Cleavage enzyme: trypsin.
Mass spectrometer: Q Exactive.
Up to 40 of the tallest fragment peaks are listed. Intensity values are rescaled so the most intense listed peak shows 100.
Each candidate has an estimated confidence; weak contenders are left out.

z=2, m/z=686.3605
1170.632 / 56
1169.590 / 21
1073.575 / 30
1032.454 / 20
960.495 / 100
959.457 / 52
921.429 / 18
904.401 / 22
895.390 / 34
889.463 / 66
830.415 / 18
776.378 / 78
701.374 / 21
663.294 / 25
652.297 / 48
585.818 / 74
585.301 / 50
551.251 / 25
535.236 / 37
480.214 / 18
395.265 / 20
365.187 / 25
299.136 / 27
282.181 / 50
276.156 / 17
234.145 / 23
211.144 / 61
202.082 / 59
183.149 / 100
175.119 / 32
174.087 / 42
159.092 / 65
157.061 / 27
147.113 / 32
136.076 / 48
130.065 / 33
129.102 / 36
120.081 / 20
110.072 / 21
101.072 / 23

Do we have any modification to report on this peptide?
No, none to report.

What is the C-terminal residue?
Lysine, K.

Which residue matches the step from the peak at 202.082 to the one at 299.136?
The spacing comes out at 97.054. That corresponds to proline (P), residue mass 97.053.

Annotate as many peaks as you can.
y1 +K 147.113, y2 +E 276.156, y5 +GSD 535.236, y6 +Q 663.294, y7 +I 776.378, y8 +I 889.463, y9 +A 960.495, y10 +L 1073.575, y11 +P 1170.632, y11^2 585.818, b2 +NS 202.082, b3 +P 299.136, y1-H2O 129.102, a2 174.087, internal-PL-CO 183.149, internal-PL 211.144, internal-PLA 282.181, internal-PLAI 395.265, immonium Q 101.072

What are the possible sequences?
{"NSPLAIIQGSDEK": 0.99}

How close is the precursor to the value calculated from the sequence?
Calc. m/z 686.3594, error +1.7 ppm.

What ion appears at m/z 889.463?
m/z 889.463 is labelled y8, which refers to the last 8 residues (IIQGSDEK), charge 1+.

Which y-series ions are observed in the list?
y1, y2, y5, y6, y7, y8, y9, y10 and y11.